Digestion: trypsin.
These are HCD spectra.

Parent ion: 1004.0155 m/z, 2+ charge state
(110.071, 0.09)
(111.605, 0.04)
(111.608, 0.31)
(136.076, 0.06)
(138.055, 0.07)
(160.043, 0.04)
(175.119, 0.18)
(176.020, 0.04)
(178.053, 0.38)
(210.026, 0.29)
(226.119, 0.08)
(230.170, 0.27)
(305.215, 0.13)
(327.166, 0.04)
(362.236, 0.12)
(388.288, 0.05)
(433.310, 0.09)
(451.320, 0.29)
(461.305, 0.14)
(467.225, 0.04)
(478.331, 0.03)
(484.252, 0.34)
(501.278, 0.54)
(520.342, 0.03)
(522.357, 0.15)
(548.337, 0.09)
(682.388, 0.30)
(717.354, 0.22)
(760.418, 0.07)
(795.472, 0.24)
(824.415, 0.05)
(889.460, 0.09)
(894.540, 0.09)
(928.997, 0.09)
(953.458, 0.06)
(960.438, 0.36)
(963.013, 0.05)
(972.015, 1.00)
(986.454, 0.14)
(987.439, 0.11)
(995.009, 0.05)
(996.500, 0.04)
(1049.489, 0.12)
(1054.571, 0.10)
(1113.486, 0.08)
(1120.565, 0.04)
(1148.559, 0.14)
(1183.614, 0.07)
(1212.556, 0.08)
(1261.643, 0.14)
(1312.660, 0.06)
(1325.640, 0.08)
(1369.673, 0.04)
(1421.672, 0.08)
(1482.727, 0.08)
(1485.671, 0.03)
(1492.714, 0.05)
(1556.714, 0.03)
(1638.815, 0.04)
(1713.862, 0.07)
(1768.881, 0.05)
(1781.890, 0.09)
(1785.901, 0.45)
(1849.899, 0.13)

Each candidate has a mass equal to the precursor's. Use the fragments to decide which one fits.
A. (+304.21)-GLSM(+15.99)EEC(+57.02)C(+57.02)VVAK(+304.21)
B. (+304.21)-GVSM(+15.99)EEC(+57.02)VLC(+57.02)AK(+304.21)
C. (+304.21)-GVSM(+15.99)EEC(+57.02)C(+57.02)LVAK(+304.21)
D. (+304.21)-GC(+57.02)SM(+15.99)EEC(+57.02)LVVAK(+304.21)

B; (+304.21)-GVSM(+15.99)EEC(+57.02)VLC(+57.02)AK(+304.21). b and y ions matched in the spectrum: 5 for A, 18 for B, 14 for C and 5 for D.

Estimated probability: 99%
Interpreted peaks: 451.320 y(1)+ +K(+304.21); 522.357 y(2)+ +A; 682.388 y(3)+ +C(+57.02); 795.472 y(4)+ +L; 894.540 y(5)+ +V; 1054.571 y(6)+ +C(+57.02); 1183.614 y(7)+ +E; 1312.660 y(8)+ +E; 362.236 b(1)+ +(+304.21)-G; 461.305 b(2)+ +V; 548.337 b(3)+ +S; 824.415 b(5)+ +M(+15.99)E; 953.458 b(6)+ +E; 1113.486 b(7)+ +C(+57.02); 1212.556 b(8)+ +V; 1325.640 b(9)+ +L; 1485.671 b(10)+ +C(+57.02); 1556.714 b(11)+ +A; 1482.727 y(10)-CH4SO+; 760.418 b(5)-CH4SO+; 889.460 b(6)-CH4SO+; 1049.489 b(7)-CH4SO+; 1148.559 b(8)-CH4SO+; 1261.643 b(9)-CH4SO+; 1421.672 b(10)-CH4SO+; 1492.714 b(11)-CH4SO+; 433.310 a(2)+; 520.342 a(3)+; 972.015 prec-CH4SO++; 995.009 prec-H2O++; 305.215 intact tag